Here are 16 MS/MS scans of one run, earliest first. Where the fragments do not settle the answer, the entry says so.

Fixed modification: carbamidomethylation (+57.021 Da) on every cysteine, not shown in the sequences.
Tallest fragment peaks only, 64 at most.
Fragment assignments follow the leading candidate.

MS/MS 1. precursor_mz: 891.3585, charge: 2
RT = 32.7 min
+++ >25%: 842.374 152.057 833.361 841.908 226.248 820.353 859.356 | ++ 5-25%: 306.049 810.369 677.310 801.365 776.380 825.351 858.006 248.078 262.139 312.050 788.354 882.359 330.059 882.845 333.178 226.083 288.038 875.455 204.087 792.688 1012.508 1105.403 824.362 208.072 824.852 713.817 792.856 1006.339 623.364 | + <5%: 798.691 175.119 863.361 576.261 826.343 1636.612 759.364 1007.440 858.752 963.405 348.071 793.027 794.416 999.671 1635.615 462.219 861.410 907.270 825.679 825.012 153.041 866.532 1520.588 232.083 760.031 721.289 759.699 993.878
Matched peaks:
  262.139 y2
  333.178 y3
  462.219 y4
  576.261 y5
  677.310 y6
  776.380 y7
  875.455 y8
  1012.508 y9
  721.289 y12^2+
  907.270 b7
  1006.339 b8
  1105.403 b9
  1520.588 b13
  1635.615 b14
  759.364 y7-NH3
  1007.440 b9-H3PO4
  842.374 p-H3PO4^2+
  859.356 p-CH4SO^2+
  882.359 p-H2O^2+
  882.845 p-NH3^2+
  1636.612 b14 iso1
Candidates, best first:
1. [-17.0265]-QQTS[+79.9663]M[+15.9949]DHVVTNEADK 95%
Monoisotopic mass: 1780.6975 Da; Mass error: +2.8 ppm

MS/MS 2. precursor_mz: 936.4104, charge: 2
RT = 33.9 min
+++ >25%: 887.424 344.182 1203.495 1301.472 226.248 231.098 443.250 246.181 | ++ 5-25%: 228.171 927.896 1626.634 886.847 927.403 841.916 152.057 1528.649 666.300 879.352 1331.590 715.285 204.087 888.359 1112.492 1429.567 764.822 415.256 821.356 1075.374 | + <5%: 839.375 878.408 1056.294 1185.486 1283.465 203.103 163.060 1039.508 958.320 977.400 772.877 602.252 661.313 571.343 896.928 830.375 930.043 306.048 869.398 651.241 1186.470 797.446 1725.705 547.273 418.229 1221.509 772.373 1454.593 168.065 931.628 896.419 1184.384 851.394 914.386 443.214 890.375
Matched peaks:
  246.181 y2
  418.229 y4
  547.273 y5
  661.313 y6
  1075.374 y9
  1301.472 y11
  651.241 y11^2+
  1429.567 y12
  715.285 y12^2+
  764.822 y13^2+
  821.356 y14^2+
  231.098 b2
  344.182 b3
  443.250 b4
  571.343 b5
  797.446 b7
  1454.593 b12
  1626.634 b14
  1725.705 b15
  228.171 y2-H2O
  890.375 y8-H3PO4
  977.400 y9-H3PO4
  1203.495 y11-H3PO4
  1283.465 y11-H2O
  602.252 y11-H3PO4^2+
  1331.590 y12-H3PO4
  666.300 y12-H3PO4^2+
  772.373 y14-H3PO4^2+
  203.103 a2
  415.256 a4
  887.424 p-H3PO4^2+
  927.403 p-H2O^2+
  927.896 p-NH3^2+
  772.877 y14-H3PO4^2+ iso1
Candidates, best first:
1. TEIVKPESCS[+79.9663]NEGDVK 65%
2. TEIVKPES[+79.9663]CSNEGDVK 35%
The peaks do not settle the modification site.

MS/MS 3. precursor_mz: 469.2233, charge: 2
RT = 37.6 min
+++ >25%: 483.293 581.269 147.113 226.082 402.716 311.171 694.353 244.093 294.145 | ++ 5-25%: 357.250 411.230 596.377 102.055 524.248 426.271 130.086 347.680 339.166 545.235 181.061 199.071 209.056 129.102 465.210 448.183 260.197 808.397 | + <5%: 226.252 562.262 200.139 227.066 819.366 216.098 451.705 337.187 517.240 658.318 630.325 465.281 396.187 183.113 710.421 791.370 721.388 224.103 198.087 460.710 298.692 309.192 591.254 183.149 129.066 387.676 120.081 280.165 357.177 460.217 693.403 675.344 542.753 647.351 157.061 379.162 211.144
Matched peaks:
  147.113 y1
  260.197 y2
  357.250 y3
  524.248 y4
  581.269 y5
  694.353 y6
  347.680 y6^2+
  808.397 y7
  244.093 b2
  357.177 b3
  129.102 y1-H2O
  130.086 y1-NH3
  426.271 y4-H3PO4
  483.293 y5-H3PO4
  596.377 y6-H3PO4
  298.692 y6-H3PO4^2+
  710.421 y7-H3PO4
  791.370 y7-NH3
  226.082 b2-H2O
  227.066 b2-NH3
  339.166 b3-H2O
  396.187 b4-H2O
  102.055 a1
  216.098 a2
  460.217 p-H2O^2+
  460.710 p-NH3^2+
  183.149 internal PL-CO
  211.144 internal PL
Candidates, best first:
1. ENIGS[+79.9663]PLK 99%
Monoisotopic mass: 936.4318 Da; Mass error: +0.3 ppm

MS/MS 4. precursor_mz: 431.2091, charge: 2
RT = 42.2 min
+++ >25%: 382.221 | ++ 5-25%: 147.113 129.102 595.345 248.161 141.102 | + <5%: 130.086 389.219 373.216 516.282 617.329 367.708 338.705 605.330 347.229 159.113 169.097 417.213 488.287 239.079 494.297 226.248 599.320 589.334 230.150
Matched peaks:
  147.113 y1
  248.161 y2
  347.229 y3
  494.297 y4
  595.345 y5
  129.102 y1-H2O
  130.086 y1-NH3
  230.150 y2-H2O
  338.705 y6-H2O^2+
  169.097 b2-H3PO4
  417.213 b4-H3PO4
  516.282 b5-H3PO4
  617.329 b6-H3PO4
  239.079 a2
  382.221 p-H3PO4^2+
Candidates, best first:
1. S[+79.9663]VTFVTK 98%
Monoisotopic mass: 860.4045 Da; Mass error: -1.0 ppm

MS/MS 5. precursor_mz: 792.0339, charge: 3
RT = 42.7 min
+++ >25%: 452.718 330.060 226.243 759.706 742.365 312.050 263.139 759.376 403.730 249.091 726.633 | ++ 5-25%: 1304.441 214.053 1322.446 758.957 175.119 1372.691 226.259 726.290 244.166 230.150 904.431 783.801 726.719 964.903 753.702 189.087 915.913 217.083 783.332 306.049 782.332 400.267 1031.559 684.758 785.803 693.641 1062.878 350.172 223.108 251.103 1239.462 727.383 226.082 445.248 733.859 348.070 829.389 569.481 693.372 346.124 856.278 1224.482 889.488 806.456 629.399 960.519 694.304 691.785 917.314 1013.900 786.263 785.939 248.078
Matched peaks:
  175.119 y1
  400.267 y3
  904.431 y7
  452.718 y7^2+
  251.103 b2
  889.488 b8
  445.248 b8^2+
  960.519 b9
  1031.559 b10
  806.456 y7-H3PO4
  403.730 y7-H3PO4^2+
  1372.691 b14-H3PO4
  223.108 a2
  759.376 p-H3PO4^3+
  759.706 p-H3PO4^3+ iso1
Candidates, best first:
1. SYTKPLQAAANSGT[+79.9663]PPET[+79.9663]PKR 45%
2. SYTKPLQAAANS[+79.9663]GTPPET[+79.9663]PKR 45%
The peaks do not settle the modification site.

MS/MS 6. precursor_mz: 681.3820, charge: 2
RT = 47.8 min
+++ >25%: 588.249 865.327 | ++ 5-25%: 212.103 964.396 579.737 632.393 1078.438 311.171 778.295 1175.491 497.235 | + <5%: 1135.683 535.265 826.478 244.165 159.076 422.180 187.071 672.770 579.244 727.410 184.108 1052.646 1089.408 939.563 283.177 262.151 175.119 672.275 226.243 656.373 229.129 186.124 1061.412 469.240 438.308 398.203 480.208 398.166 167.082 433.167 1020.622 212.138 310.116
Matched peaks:
  244.165 y2
  656.373 y7
  727.410 y8
  826.478 y9
  939.563 y10
  1052.646 y11
  310.116 b2
  1135.683 y12-H3PO4
  212.138 b2-H3PO4
  438.308 b4-H3PO4
  1020.622 b11-H3PO4
  632.393 p-H3PO4^2+
Candidates, best first:
1. KT[+79.9663]LIVAAAAAQPK 90%
Monoisotopic mass: 1360.7480 Da; Mass error: +1.1 ppm

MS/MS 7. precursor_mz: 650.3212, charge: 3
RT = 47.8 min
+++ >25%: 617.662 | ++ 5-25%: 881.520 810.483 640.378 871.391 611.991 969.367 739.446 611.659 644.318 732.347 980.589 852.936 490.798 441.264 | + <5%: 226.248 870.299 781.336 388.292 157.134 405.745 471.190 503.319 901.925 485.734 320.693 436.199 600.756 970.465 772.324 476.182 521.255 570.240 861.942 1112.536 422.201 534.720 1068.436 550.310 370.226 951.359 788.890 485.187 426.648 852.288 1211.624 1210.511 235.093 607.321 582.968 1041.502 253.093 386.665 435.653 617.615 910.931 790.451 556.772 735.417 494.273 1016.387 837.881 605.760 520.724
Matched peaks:
  388.292 y3
  503.319 y4
  640.378 y5
  320.693 y5^2+
  739.446 y6
  370.226 y6^2+
  810.483 y7
  405.745 y7^2+
  881.520 y8
  441.264 y8^2+
  980.589 y9
  490.798 y9^2+
  790.451 y14^2+
  870.299 b7
  435.653 b7^2+
  969.367 b8
  485.187 b8^2+
  1068.436 b9
  534.720 b9^2+
  570.240 b10^2+
  1210.511 b11
  605.760 b11^2+
  781.336 b14^2+
  837.881 b15^2+
  901.925 b16^2+
  772.324 b7-H3PO4
  852.288 b7-H2O
  386.665 b7-H3PO4^2+
  426.648 b7-H2O^2+
  871.391 b8-H3PO4
  951.359 b8-H2O
  436.199 b8-H3PO4^2+
  476.182 b8-H2O^2+
  970.465 b9-H3PO4
  485.734 b9-H3PO4^2+
  1041.502 b10-H3PO4
  521.255 b10-H3PO4^2+
  1112.536 b11-H3PO4
  556.772 b11-H3PO4^2+
  732.347 b14-H3PO4^2+
  788.890 b15-H3PO4^2+
  852.936 b16-H3PO4^2+
  617.662 p-H3PO4^3+
  644.318 p-H2O^3+
  253.093 internal HD
  494.273 internal HDLK
Candidates, best first:
1. S[+79.9663]DSNRETVVAAVHDLKK 85%
2. SDS[+79.9663]NRETVVAAVHDLKK 15%
The peaks do not settle the modification site.
Monoisotopic mass: 1947.9415 Da; Mass error: +0.1 ppm

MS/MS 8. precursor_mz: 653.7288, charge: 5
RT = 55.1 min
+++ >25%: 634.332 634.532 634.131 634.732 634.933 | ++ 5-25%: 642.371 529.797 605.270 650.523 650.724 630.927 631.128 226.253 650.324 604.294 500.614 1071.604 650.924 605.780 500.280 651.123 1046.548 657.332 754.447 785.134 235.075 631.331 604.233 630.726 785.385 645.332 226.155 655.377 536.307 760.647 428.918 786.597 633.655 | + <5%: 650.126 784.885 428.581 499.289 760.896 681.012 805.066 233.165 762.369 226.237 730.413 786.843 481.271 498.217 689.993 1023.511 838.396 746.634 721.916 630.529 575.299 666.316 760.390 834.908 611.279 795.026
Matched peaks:
  481.271 y8^2+
  529.797 y9^2+
  642.371 y11^2+
  428.581 y11^3+
  500.280 y14^3+
  666.316 y18^3+
  689.993 y19^3+
  795.026 y22^3+
  655.377 b6
  754.447 b7
  499.289 b9^2+
  834.908 b16-H3PO4^2+
  634.131 p-H3PO4^5+
  650.126 p-H2O^5+
  650.324 p-NH3^5+
  428.918 y11^3+ iso1
  500.614 y14^3+ iso1
  634.332 p-H3PO4^5+ iso1
  634.532 p-H3PO4^5+ iso2
  634.732 p-H3PO4^5+ iso3
  650.523 p-NH3^5+ iso1
  650.724 p-NH3^5+ iso2
  650.924 p-NH3^5+ iso3
Candidates, best first:
1. KGDLQIVKDEAAS[+79.9663]ESDGSAPKPPRPPQPNR 40%
2. KGDLQIVKDEAASES[+79.9663]DGSAPKPPRPPQPNR 40%
3. KGDLQIVKDEAASESDGS[+79.9663]APKPPRPPQPNR 10%
The peaks do not settle the modification site.

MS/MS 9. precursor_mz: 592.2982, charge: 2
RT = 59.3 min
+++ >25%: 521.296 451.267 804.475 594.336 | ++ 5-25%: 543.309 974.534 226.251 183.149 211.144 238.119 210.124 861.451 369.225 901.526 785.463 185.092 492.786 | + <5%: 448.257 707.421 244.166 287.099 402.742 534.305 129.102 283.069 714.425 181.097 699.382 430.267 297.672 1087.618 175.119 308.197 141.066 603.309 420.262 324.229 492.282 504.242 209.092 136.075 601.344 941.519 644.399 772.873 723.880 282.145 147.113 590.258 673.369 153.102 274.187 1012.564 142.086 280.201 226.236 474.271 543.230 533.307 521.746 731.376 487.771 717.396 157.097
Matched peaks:
  175.119 y1
  369.225 y3
  594.336 y5
  297.672 y5^2+
  707.421 y6
  804.475 y7
  402.742 y7^2+
  901.526 y8
  451.267 y8^2+
  283.069 b2
  590.258 b5
  492.786 y9-H3PO4^2+
  185.092 b2-H3PO4
  282.145 b3-H3PO4
  492.282 b5-H3PO4
  717.396 b7-H3PO4
  543.309 p-H3PO4^2+
  183.149 internal PL-CO
  211.144 internal PL
  308.197 internal PPL
  533.307 internal PPLPQ
Candidates, best first:
1. TT[+79.9663]PPLPQPPR 95%
Monoisotopic mass: 1182.5798 Da; Mass error: +1.7 ppm

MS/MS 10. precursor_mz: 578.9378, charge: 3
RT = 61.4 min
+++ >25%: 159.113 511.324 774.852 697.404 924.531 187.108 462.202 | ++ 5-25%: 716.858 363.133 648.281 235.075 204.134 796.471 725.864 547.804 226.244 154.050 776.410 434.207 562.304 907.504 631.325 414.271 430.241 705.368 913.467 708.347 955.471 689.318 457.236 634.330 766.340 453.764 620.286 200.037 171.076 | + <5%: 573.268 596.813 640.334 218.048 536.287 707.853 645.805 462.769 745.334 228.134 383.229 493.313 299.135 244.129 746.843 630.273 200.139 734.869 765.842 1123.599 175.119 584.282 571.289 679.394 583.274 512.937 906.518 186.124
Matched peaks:
  175.119 y1
  430.241 y4
  634.330 y6
  705.368 y7
  776.410 y8
  913.467 y9
  457.236 y9^2+
  1123.599 y11
  562.304 y11^2+
  645.805 y12^2+
  689.318 y13^2+
  774.852 y15^2+
  187.108 b2
  244.129 b3
  596.813 y12-H3PO4^2+
  640.334 y13-H3PO4^2+
  725.864 y15-H3PO4^2+
  765.842 y15-H2O^2+
  766.340 y15-NH3^2+
  159.113 a2
Candidates, best first:
1. SVGNSS[+79.9663]PLHAAGFPGTR 99%
Monoisotopic mass: 1733.7886 Da; Mass error: +1.7 ppm

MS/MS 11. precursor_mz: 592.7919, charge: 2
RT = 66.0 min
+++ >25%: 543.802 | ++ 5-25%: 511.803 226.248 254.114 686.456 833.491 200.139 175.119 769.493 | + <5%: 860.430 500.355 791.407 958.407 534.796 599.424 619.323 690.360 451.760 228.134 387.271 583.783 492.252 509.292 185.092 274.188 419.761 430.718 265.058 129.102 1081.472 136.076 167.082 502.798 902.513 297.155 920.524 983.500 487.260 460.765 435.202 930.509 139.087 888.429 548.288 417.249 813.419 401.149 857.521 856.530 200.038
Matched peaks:
  175.119 y1
  274.188 y2
  387.271 y3
  500.355 y4
  599.424 y5
  686.456 y6
  833.491 y7
  417.249 y7^2+
  920.524 y8
  460.765 y8^2+
  509.292 y9^2+
  265.058 b2
  769.493 y7-CH4SO
  856.530 y8-CH4SO
  902.513 y8-H2O
  451.760 y8-H2O^2+
  167.082 b2-H3PO4
  254.114 b3-H3PO4
  401.149 b4-H3PO4
  813.419 b8-H3PO4
  543.802 p-H3PO4^2+
  583.783 p-H2O^2+
  185.092 internal PS
Candidates, best first:
1. S[+79.9663]PSM[+15.9949]SVLLVR 99%
Monoisotopic mass: 1183.5672 Da; Mass error: +1.7 ppm

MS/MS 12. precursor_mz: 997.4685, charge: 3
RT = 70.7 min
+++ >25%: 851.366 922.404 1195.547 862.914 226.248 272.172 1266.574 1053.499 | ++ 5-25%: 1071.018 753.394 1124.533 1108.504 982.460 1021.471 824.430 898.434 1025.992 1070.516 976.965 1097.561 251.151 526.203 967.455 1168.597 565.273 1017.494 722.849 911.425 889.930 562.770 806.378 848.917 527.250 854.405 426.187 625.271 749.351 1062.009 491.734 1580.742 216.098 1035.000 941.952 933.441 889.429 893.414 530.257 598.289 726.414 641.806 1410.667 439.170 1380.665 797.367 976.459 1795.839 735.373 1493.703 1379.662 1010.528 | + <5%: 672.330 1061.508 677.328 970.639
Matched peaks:
  272.172 y2
  439.170 y3
  526.203 y4
  625.271 y5
  851.366 y7
  426.187 y7^2+
  922.404 y8
  1021.471 y9
  1108.504 y10
  1266.574 y12
  1379.662 y13
  1493.703 y14
  1580.742 y15
  251.151 b2
  565.273 b5
  911.425 b9
  982.460 b10
  491.734 b10^2+
  1053.499 b11
  527.250 b11^2+
  1124.533 b12
  562.770 b12^2+
  598.289 b13^2+
  641.806 b14^2+
  1410.667 b15
  749.351 b16^2+
  806.378 b17^2+
  862.914 b18^2+
  898.434 b19^2+
  941.952 b20^2+
  1035.000 b22^2+
  1070.516 b23^2+
  753.394 y7-H3PO4
  824.430 y8-H3PO4
  1010.528 y10-H3PO4
  1097.561 y11-H3PO4
  1168.597 y12-H3PO4
  893.414 b9-H2O
  797.367 b17-H2O^2+
  854.405 b18-NH3^2+
  889.429 b19-H2O^2+
  933.441 b20-NH3^2+
  976.459 b21-H2O^2+
  1025.992 b22-H2O^2+
  1061.508 b23-H2O^2+
  1062.009 b23-NH3^2+
  216.098 internal SQ
  889.930 b19-H2O^2+ iso1
  1071.018 b23^2+ iso1
  1380.665 y13 iso1
Candidates, best first:
1. IHNAETSSAAAAASQSNLASSVAPEVSS[+79.9663]PR 98%
Monoisotopic mass: 2989.3778 Da; Mass error: +1.9 ppm

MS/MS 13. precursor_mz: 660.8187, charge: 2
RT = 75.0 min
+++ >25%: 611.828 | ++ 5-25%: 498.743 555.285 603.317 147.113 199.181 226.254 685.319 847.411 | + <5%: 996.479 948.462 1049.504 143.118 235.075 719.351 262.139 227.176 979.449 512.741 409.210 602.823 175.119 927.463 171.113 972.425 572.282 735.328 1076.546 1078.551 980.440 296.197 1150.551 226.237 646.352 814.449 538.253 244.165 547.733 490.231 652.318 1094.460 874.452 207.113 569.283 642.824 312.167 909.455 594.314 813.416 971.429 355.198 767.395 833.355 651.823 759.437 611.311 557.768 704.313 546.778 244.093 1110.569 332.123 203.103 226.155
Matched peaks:
  147.113 y1
  262.139 y2
  409.210 y3
  538.253 y4
  685.319 y5
  813.416 y6
  927.463 y7
  1094.460 y8
  547.733 y8^2+
  227.176 b2
  909.455 y7-H2O
  996.479 y8-H3PO4
  498.743 y8-H3PO4^2+
  555.285 y9-H3PO4^2+
  296.197 b3-H3PO4
  814.449 b7-H3PO4
  1076.546 b9-H3PO4
  199.181 a2
  611.828 p-H3PO4^2+
Candidates, best first:
1. LLS[+79.9663]NKFEFDK 99%
Monoisotopic mass: 1319.6163 Da; Mass error: +5.0 ppm

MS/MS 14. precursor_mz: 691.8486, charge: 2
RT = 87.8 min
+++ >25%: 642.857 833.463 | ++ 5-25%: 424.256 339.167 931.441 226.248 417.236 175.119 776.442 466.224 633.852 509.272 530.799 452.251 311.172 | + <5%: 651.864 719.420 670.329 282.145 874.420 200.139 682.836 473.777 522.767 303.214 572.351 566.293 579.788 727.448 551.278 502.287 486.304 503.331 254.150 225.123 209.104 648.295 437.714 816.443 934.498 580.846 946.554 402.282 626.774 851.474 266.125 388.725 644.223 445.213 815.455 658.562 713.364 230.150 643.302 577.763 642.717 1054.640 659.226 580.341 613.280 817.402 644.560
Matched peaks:
  175.119 y1
  303.214 y2
  402.282 y3
  503.331 y4
  670.329 y5
  817.402 y6
  874.420 y7
  437.714 y7^2+
  931.441 y8
  466.224 y8^2+
  522.767 y9^2+
  551.278 y10^2+
  579.788 y11^2+
  225.123 b2
  282.145 b3
  339.167 b4
  452.251 b5
  509.272 b6
  566.293 b7
  713.364 b8
  486.304 y4-NH3
  572.351 y5-H3PO4
  719.420 y6-H3PO4
  776.442 y7-H3PO4
  388.725 y7-H3PO4^2+
  833.463 y8-H3PO4
  417.236 y8-H3PO4^2+
  946.554 y9-H3PO4
  473.777 y9-H3PO4^2+
  502.287 y10-H3PO4^2+
  530.799 y11-H3PO4^2+
  254.150 a3
  311.172 a4
  424.256 a5
  642.857 p-H3PO4^2+
  682.836 p-H2O^2+
Candidates, best first:
1. [-17.0265]-QLGGIGGFS[+79.9663]TVKR 98%
Monoisotopic mass: 1381.6755 Da; Mass error: +5.2 ppm

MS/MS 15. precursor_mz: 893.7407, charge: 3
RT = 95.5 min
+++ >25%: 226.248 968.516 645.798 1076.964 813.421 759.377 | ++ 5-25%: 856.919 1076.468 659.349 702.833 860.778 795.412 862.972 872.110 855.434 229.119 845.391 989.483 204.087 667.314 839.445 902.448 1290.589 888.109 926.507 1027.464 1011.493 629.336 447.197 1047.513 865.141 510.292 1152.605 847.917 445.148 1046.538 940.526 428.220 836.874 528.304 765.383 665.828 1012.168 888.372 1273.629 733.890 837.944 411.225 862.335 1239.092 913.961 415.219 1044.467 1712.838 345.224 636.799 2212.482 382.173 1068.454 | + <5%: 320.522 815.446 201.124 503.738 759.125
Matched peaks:
  345.224 y3
  659.349 y6
  902.448 y8
  989.483 y9
  1290.589 y12
  645.798 y12^2+
  845.391 y16^2+
  1076.468 y20^2+
  229.119 b2
  415.219 b4
  528.304 b5
  636.799 y12-H2O^2+
  836.874 y16-NH3^2+
  1027.464 y20-H3PO4^2+
  1044.467 y20-CH4SO^2+
  510.292 b5-H2O
  201.124 a2
  1076.964 y20^2+ iso1
Candidates, best first:
1. VEVSLPS[+79.9663]PTPSTNPGM[+15.9949]SGWGQEGIR 55%
2. VEVSLPSPT[+79.9663]PSTNPGM[+15.9949]SGWGQEGIR 30%
The peaks do not settle the modification site.

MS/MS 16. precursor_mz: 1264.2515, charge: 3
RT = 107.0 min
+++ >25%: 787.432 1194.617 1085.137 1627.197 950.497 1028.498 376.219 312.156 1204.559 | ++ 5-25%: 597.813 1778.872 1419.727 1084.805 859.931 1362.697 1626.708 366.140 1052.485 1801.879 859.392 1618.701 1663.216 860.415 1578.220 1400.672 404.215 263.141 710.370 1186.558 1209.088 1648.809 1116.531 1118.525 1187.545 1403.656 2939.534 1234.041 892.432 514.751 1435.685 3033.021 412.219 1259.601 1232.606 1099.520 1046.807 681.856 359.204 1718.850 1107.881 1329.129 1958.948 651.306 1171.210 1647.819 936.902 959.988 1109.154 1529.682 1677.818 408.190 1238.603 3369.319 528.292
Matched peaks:
  376.219 y3
  787.432 y7
  950.497 y8
  1194.617 y10
  597.813 y10^2+
  1362.697 y12
  681.856 y12^2+
  1419.727 y13
  710.370 y13^2+
  1647.819 y15
  1718.850 y16
  859.931 y16^2+
  959.988 y18^2+
  859.392 b10
  1116.531 b13
  408.190 internal PFY
  412.219 internal PSNI
  1648.809 y15 iso1
Candidates, best first:
1. NNSAGSGSLAGSLS[+79.9663]GSMSNLSIANNGPAPFYPSNITQK 30%
2. NNSAGSGSLAGSLSGS[+79.9663]MSNLSIANNGPAPFYPSNITQK 30%
3. NNSAGSGSLAGSLSGSMS[+79.9663]NLSIANNGPAPFYPSNITQK 25%
The peaks do not settle the modification site.

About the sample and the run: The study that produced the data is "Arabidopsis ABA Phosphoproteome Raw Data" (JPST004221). Species sampled: Arabidopsis thaliana. The sample: strain: Col-0; genotype: wild type; material: shoot; treatment: abscisic acid (ABA); dose: 50 µM; time: 90 min; extract: phosphopeptide enrichment (HAMMOC). The proteins had been digested by trypsin. Instrument used: Q Exactive. Fragmentation used: HCD.